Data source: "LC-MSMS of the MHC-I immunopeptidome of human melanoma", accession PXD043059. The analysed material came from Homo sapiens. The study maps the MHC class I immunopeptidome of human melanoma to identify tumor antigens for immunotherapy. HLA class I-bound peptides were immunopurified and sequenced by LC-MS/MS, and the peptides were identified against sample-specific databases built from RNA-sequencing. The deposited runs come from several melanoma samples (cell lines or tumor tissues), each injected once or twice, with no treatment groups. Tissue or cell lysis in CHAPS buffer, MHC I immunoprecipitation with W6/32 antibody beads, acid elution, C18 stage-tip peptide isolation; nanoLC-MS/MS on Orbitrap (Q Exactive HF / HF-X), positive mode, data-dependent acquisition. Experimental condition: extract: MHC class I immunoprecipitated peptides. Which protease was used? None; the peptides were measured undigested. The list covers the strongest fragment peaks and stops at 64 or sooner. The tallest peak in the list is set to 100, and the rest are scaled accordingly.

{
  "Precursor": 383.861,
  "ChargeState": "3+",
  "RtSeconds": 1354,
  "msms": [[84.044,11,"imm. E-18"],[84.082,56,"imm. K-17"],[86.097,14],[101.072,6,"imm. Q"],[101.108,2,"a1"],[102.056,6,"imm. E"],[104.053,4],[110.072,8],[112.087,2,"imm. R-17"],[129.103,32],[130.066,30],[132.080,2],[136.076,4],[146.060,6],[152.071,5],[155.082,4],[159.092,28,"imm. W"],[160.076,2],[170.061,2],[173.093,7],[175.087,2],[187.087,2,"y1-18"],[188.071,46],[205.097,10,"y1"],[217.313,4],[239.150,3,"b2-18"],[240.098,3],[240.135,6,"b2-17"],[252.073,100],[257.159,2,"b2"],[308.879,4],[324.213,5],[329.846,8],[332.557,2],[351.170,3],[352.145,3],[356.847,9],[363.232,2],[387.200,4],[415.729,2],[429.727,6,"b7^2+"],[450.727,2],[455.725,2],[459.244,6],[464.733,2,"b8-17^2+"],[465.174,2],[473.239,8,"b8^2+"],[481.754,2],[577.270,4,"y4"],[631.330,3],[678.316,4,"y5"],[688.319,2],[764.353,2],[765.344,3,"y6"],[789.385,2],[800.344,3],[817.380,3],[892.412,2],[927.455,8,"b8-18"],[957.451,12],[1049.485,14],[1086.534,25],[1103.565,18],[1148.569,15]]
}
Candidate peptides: {"KQQSTRESW": 0.90}
Share of listed intensity explained: 28%
Bonds covered: 6 of 8
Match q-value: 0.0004
Protein: ZZ-type zinc finger-containing protein 3 (ZZZ3, Q8IYH5)
Protein positions: 72-80
Taxon: Homo sapiens
Measured neutral mass: 1148.561 Da
Order not fixed by the main ion series: K1-Q2, R6-E7